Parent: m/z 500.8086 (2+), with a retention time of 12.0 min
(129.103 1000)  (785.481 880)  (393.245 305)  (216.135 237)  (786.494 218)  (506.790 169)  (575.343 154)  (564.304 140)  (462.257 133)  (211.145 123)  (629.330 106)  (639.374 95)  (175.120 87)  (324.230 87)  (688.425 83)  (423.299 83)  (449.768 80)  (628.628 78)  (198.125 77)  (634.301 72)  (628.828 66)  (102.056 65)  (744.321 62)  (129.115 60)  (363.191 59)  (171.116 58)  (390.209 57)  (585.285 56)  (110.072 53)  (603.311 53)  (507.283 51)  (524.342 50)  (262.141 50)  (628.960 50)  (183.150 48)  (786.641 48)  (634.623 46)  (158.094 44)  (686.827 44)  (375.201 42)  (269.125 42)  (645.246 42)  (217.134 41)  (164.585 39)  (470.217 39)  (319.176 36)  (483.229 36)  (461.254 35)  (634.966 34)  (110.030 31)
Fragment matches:
y1-H2O	129.103
b2-H2O	198.125
b2	216.135
y2	262.141
int. PLI	324.230
y3	363.191
y7++	393.245
int. PLIV	423.299
y4	462.257
y5	575.343
int. PLIVTD	639.374
y6	688.425
y7	785.481
First choice: SKPLIVTDK
Certainty: high
Modified residues: none
Precursor mass error: +6.2 ppm
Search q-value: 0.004
From protein: L-threonine dehydrogenase (C3Y92_00550, A0A4P6HFU0)
Protein positions: 36-44

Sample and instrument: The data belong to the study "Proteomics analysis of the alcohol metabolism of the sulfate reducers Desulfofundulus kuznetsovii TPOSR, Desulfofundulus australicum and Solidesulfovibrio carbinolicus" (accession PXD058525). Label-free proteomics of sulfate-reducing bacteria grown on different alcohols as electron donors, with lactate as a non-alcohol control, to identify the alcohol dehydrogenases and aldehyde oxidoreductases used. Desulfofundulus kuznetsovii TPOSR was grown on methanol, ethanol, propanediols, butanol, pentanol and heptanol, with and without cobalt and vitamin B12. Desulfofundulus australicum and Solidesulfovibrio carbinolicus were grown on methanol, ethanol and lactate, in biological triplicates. Mid-exponential cells pelleted, sonicated, reduced (DTT), urea-denatured, acrylamide-alkylated, protein aggregation capture on magnetic beads, on-bead trypsin digestion, C8 cleanup; label-free nLC-MS/MS on Orbitrap Exploris 480. Sample conditions: material: cells; genotype: wild type; treatment: electron donor: methanol; dose: 20 mM; medium: sulfate basal medium with cobalt and vitamin B12; time: mid-exponential phase. Enzyme used for proteolysis: trypsin. Mass spectrometer Orbitrap Exploris 480, fragmentation HCD.